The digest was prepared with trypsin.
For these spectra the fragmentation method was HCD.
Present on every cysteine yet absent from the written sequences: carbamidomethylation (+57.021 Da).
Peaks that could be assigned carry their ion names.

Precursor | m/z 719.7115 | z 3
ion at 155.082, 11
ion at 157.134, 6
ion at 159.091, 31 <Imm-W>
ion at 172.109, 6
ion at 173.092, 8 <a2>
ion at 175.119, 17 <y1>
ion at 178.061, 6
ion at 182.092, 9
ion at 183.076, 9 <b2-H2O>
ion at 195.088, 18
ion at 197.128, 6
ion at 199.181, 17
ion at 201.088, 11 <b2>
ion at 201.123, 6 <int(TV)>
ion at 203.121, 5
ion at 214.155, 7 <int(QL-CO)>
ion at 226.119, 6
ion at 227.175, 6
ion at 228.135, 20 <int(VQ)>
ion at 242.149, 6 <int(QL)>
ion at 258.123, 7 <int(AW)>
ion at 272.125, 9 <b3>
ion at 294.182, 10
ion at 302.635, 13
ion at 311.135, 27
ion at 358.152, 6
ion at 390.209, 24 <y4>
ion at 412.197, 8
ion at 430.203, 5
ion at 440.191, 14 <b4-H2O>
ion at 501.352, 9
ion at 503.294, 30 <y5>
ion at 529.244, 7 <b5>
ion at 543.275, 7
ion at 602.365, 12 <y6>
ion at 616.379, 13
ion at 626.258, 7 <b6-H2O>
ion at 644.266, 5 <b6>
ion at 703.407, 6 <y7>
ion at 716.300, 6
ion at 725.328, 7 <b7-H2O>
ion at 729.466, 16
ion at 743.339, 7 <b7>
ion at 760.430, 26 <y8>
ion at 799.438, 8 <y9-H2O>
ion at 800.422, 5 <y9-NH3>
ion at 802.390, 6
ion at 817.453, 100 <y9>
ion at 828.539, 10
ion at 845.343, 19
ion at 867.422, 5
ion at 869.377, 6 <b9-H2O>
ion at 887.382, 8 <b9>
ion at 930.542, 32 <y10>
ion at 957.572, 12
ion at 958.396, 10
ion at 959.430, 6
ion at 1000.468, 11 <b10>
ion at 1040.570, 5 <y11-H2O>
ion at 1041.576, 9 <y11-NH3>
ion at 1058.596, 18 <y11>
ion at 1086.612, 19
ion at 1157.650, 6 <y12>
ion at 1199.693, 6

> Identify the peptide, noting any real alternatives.
EAAWADVSGIVQLGGTVIGSAR
How sure: 99%
Close rivals: none
Likely also present: GHYTEGAELIEEVLDVVRK (3+, m/z 719.71): b2 195.088, b3 358.152, y4 501.352, y5 616.379, b7 716.300, y6 729.466, b8 845.343, y8 957.572, y9 1086.612, y10 1199.693